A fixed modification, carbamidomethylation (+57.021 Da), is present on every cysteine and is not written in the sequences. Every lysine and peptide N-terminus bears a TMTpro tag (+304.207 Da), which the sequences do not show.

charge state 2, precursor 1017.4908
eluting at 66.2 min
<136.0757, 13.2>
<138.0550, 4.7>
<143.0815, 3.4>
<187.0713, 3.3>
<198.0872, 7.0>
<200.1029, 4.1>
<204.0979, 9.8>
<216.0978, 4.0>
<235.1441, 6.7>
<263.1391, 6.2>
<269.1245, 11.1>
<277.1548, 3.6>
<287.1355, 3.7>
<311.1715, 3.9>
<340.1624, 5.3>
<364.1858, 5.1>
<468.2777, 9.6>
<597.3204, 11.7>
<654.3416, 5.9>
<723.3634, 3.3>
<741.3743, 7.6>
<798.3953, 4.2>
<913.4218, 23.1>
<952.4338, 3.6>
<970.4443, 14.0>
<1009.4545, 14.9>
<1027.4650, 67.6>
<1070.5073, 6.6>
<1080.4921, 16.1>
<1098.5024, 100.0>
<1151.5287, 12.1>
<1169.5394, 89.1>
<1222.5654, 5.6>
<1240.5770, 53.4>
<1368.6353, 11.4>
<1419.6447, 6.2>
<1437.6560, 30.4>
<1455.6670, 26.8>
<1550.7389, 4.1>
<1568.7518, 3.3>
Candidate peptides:
1. YEGSGDGGAAAQSLYVAN - 0.99
Mods: only the fixed ones
Chemical formula: C81[13C]7H133N21[15N]2O32
Calculated mass: 2032.9663 Da
Explained intensity: 98%
Backbone bonds with an ion: 15 of 17
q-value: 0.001
From protein: Fructose-bisphosphate aldolase C (Aldoc, P09117)
Position in protein: 343-360
Organism: Rattus norvegicus
Peptide ends: one end was not made by the enzyme
Stretches of unproven order: Y15-V16, A17-N18
Annotation: 1098.50 is b9; 1169.54 is b10; 1027.47 is b8; 1240.58 is b11; 1437.66 is y16; 1455.67 is b13; 913.42 is b6; 1080.49 is b9-H2O; 1009.45 is b8-H2O; 970.44 is b7; 136.08 is imm. Y; 1151.53 is b10-H2O; 597.32 is b2; 1368.64 is b12; 269.12 is internal-AQS-H2O; 204.10 is y2; 468.28 is b1; 741.37 is b4; 198.09 is internal-QS-H2O; 235.14 is internal-YV-CO; 1070.51 is a9; 263.14 is internal-YV; 1419.64 is y16-H2O; 654.34 is b3; 1222.57 is b11-H2O; 364.19 is internal-SLY; 798.40 is b5; 200.10 is internal-AQ; 1550.74 is b14-H2O; 216.10 is internal-QS; 287.14 is internal-AQS; 952.43 is b7-H2O; 277.15 is internal-LY; 143.08 is internal-AA; 1568.75 is b14; 187.07 is y2-NH3; 723.36 is b4-H2O

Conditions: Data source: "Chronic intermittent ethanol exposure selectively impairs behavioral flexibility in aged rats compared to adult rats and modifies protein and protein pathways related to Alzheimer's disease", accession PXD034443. The sample comes from Rattus norvegicus. Sample details: material: hippocampus; time: young adult (8 weeks old at start); tmt mix: ethanol gavage and water gavage rats; fraction: 13. Digestion of the proteins employed trypsin. The spectra were recorded on Q Exactive HF.